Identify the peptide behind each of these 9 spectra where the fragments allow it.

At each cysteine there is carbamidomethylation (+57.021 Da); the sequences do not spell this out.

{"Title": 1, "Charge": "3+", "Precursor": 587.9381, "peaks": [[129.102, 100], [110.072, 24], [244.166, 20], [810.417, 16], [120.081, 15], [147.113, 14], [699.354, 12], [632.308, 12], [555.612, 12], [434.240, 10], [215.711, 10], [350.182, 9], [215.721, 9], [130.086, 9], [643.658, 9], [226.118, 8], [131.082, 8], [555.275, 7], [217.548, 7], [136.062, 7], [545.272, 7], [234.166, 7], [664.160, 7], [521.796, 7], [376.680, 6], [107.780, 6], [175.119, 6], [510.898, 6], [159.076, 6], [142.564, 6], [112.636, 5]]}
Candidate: none found

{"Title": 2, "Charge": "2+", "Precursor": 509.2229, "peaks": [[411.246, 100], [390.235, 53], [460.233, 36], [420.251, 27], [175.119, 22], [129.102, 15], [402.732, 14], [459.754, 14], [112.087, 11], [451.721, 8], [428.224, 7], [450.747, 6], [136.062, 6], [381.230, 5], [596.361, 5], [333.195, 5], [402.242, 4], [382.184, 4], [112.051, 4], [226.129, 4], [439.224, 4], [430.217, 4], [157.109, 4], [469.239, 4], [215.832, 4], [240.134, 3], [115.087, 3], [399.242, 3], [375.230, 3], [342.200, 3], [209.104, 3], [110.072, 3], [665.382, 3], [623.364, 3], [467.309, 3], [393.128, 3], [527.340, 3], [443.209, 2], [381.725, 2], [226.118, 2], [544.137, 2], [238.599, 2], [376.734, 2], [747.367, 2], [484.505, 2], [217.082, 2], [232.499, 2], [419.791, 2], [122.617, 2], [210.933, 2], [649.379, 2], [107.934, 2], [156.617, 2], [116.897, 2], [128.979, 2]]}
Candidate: RS(ph)RS(ph)PVR
ID confidence: confident
Fragment annotation: 112.087: R-NH3 immonium; 157.109: y1-H2O; 175.119: y1; 226.129: b2-H3PO4; 382.184: y6-H3PO4 2+; 460.233: precursor-H3PO4 2+; 596.361: y5-H3PO4

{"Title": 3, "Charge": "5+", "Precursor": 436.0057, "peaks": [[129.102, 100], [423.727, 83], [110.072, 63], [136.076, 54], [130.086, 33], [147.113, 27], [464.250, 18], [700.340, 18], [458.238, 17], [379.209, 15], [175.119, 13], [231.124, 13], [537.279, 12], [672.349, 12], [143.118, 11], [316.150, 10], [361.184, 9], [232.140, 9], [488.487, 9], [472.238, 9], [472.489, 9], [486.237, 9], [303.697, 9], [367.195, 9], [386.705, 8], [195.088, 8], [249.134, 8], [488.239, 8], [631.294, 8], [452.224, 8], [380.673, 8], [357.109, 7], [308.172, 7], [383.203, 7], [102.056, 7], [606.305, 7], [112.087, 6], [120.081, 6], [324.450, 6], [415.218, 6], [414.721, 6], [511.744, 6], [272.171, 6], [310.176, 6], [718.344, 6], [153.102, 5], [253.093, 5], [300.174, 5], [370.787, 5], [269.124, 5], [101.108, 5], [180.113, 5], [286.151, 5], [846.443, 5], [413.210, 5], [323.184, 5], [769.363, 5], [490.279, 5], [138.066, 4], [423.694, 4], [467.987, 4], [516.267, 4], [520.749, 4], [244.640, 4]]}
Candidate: no confident match

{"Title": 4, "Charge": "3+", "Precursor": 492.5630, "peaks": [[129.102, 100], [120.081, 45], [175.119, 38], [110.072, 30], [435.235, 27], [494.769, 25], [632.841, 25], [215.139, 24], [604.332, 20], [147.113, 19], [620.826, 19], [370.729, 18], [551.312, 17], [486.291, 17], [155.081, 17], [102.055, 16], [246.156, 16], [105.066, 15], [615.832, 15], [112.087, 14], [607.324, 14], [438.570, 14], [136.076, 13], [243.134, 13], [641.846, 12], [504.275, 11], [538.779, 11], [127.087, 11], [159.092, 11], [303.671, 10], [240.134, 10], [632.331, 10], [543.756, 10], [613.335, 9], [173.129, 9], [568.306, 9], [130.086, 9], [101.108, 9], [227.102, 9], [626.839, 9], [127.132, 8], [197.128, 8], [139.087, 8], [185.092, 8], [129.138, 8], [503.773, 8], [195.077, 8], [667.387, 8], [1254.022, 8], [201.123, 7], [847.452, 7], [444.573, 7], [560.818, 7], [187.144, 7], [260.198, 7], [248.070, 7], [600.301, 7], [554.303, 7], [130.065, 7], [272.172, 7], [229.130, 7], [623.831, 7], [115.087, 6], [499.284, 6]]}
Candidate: M(ox)EITIRNS(ph)PYR
ID confidence: fairly confident
Not ruled out: M(ox)EIT(ph)IRNSPYR, doubtful
Same sequence; the site is what is uncertain.
Fragment annotation (first sequence): 102.055: E immonium; 112.087: R-NH3 immonium; 136.076: Y immonium; 175.119: y1; 435.235: y3; 494.769: y8-H3PO4 2+; 504.275: y4-H3PO4; 543.756: y8 2+; 551.312: y9-H3PO4 2+; 600.301: y9 2+; 615.832: y10-H3PO4 2+

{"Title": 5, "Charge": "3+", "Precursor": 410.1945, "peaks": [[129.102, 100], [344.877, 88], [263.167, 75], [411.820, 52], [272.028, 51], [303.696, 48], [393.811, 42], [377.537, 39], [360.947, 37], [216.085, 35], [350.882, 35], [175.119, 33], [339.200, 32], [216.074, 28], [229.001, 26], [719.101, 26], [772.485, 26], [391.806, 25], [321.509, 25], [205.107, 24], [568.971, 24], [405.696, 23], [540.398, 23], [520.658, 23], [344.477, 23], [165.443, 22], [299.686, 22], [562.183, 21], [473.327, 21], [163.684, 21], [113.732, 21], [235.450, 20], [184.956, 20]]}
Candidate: unknown

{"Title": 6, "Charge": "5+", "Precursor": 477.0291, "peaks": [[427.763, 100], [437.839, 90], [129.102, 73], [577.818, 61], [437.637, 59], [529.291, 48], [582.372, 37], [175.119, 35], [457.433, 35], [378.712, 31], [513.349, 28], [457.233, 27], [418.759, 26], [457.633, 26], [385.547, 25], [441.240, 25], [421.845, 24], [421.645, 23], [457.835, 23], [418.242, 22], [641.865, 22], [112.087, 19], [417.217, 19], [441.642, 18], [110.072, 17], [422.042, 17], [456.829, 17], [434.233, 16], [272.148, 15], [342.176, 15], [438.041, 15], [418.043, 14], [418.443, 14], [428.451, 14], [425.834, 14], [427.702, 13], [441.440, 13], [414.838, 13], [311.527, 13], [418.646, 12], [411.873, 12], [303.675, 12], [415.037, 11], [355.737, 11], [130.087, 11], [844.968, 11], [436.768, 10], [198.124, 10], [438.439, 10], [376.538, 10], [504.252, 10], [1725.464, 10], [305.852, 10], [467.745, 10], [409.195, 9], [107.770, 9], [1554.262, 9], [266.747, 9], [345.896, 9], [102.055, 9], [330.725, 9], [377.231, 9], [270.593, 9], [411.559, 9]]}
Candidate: no confident match

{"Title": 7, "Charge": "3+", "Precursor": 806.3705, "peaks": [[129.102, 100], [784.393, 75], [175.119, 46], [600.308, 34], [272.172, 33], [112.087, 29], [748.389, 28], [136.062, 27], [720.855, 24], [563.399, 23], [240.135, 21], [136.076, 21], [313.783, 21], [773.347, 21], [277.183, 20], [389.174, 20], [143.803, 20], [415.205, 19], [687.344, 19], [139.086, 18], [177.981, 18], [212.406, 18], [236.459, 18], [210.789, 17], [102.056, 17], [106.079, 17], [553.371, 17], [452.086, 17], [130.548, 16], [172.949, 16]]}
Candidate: unidentified

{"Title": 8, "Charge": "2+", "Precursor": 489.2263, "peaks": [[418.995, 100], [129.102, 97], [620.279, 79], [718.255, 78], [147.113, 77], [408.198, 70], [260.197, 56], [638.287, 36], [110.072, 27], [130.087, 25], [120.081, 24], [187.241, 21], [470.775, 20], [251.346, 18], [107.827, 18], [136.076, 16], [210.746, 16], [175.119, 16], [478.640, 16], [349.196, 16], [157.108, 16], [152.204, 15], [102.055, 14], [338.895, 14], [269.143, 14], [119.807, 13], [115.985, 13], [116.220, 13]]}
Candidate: no peptide assigned

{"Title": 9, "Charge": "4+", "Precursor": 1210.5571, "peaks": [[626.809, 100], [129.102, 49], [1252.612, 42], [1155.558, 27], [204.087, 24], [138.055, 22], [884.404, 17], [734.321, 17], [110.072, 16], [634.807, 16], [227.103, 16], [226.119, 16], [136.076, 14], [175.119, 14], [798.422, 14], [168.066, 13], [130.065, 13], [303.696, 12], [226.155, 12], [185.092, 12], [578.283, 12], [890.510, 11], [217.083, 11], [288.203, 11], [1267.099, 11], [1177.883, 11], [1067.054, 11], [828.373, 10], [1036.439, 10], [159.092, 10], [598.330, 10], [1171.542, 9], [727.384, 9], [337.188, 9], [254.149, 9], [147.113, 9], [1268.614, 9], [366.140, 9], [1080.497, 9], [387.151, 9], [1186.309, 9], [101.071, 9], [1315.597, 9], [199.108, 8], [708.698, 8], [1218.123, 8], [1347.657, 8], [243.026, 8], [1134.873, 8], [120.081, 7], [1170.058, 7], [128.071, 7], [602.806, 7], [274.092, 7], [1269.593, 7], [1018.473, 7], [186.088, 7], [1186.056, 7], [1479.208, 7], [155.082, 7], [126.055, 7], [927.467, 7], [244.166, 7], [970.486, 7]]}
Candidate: unassigned

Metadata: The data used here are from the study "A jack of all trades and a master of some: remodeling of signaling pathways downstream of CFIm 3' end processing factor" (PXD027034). Taxonomy: Homo sapiens. Mass spectrometer used: Q Exactive HF.